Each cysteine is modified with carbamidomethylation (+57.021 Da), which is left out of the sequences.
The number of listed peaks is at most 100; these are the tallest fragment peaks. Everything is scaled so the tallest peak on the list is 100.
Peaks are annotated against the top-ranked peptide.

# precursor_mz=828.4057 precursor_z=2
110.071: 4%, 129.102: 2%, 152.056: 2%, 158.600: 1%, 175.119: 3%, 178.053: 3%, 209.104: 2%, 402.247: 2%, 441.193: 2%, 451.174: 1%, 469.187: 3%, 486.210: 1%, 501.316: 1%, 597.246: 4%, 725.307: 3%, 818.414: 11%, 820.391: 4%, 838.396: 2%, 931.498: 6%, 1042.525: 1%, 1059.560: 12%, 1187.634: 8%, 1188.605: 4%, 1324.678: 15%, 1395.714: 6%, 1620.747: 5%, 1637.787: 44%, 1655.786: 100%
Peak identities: 175.119 -> y1 +R | 402.247 -> y3 +LN | 501.316 -> y4 +V | 818.414 -> y7 +GME | 931.498 -> y8 +I | 1059.560 -> y9 +Q | 1187.634 -> y10 +Q | 1324.678 -> y11 +H | 1395.714 -> y12 +A | 469.187 -> b4 | 597.246 -> b5 +Q | 725.307 -> b6 +Q | 838.396 -> b7 +I | 1042.525 -> y9-NH3 | 451.174 -> b4-H2O | 820.391 -> b7-H2O | 441.193 -> a4 | 110.071 -> imm(H)
Interpretation: EMAHQQIGMEVLNR, probability 99%
Elemental formula: C68H114N22O22S2 | Intensity explained: 35% | Bonds covered: 9 of 13 | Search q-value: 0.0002 | Protein: Translation initiation factor IF-3 (infC, P0A709) | Organism: Escherichia coli | Neutral mass: 1654.797 Da

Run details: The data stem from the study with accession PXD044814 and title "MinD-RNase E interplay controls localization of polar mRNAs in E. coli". The sample analysed here came from Escherichia coli. Minicells purified and lysed; anti-GFP pull-down of MS2-GFP-bound mRNA-protein complexes; on-bead trypsin digestion, C18 stage tips; nano-UPLC (Easy-nLC1000) 240-min gradient on Q Exactive Plus, HCD; MaxQuant/Perseus analysis. Sample conditions: strain: chi1488 (minicell-producing); material: minicells (cell poles); extract: anti-GFP pull-down of MS2-GFP-bound RNA, on-bead tryptic digest. Protease used: trypsin. Recorded on Q Exactive Plus. Fragments with a clear isotope pattern were recalculated as singly charged ions.